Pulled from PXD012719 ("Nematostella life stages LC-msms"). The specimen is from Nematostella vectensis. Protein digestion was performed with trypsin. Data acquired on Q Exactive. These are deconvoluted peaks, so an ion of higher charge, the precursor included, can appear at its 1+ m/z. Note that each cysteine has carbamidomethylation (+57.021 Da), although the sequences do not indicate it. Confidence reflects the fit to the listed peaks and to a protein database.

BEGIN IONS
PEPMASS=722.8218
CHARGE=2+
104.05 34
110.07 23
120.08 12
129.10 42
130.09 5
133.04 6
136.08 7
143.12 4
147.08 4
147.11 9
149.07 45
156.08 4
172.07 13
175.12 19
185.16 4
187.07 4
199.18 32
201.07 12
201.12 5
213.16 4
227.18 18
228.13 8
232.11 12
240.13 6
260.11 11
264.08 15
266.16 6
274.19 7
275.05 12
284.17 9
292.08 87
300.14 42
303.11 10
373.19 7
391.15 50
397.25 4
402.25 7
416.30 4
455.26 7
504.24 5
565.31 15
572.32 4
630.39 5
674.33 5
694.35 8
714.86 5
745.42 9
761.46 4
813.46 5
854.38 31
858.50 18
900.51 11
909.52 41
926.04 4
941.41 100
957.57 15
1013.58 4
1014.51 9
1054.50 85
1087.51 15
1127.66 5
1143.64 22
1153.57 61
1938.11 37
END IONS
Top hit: MCVLSCEYQVR
Confidence in the match: 99%
PTMs: only the fixed ones
Molecular formula: C59H97N17O19S3
Mass error: -1.3 ppm
Share of listed intensity explained: 51%
Bond coverage: 9 of 10
Taxon: Nematostella vectensis
Cleavage: one end was not made by the enzyme
Explained peaks: 175.12 y1, 274.19 y2, 402.25 y3, 565.31 y4, 694.35 y5, 854.38 y6, 941.41 y7, 1054.50 y8, 1153.57 y9, 292.08 b2, 391.15 b3, 264.08 a2, 185.16 internal-VL-CO, 201.12 internal-LS, 213.16 internal-VL, 228.13 internal-QV, 232.11 internal-CV-CO, 260.11 internal-CV, 373.19 internal-CVL, 104.05 imm M, 133.04 imm C(cam), 136.08 imm Y